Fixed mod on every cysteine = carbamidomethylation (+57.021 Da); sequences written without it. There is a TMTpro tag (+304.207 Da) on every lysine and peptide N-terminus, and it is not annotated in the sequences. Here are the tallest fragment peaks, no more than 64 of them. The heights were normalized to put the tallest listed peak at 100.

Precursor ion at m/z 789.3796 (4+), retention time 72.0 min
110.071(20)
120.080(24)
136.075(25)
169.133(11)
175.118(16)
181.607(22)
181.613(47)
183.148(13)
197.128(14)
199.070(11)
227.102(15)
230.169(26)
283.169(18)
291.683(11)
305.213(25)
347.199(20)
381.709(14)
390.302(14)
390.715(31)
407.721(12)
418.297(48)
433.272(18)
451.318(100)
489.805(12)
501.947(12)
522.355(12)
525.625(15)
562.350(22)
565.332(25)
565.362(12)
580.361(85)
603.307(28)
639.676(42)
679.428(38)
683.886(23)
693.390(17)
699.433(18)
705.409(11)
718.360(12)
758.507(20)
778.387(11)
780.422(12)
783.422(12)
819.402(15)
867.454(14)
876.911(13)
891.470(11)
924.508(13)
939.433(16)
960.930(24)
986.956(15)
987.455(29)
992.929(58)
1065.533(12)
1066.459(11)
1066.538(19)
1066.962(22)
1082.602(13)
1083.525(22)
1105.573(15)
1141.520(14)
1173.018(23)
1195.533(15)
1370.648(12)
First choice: IM[Oxidation]QSSSEVGYDAMAGDFVNMVEK, carrying a sodium ion in place of a proton (+21.982 Da) at an undetermined site
Assignment confidence: high
Protein: 60 kDa heat shock protein, mitochondrial (HSPD1, P10809) | Location: 494-516 | Protein's organism: Homo sapiens | Measured neutral mass: 3153.489 Da
Fragment ions: Imm-F at 120.080, Imm-Y at 136.075, whole tag at 305.213, a(1) at 390.302, b(1) at 418.297, y(1) at 451.318, y(2)-H2O at 562.350, b(2) at 565.332, y(2) at 580.361, y(3) at 679.428, b(3) at 693.390, y(10) 2+ at 718.360, b(4) at 780.422, y(12) 2+ at 819.402, b(5) at 867.454, y(13) 2+ at 876.911, y(5) at 924.508, y(15) 2+ at 986.956, y(15) 2+ isotope at 987.455, b(7) at 1083.525

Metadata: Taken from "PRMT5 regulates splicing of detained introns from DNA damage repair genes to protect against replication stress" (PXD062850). Sample organism: Homo sapiens. Experimental condition: material: Merkel cell carcinoma cells. The digest was prepared with trypsin. The peptide ions were fragmented by HCD; the mass spectrometer was Orbitrap Eclipse.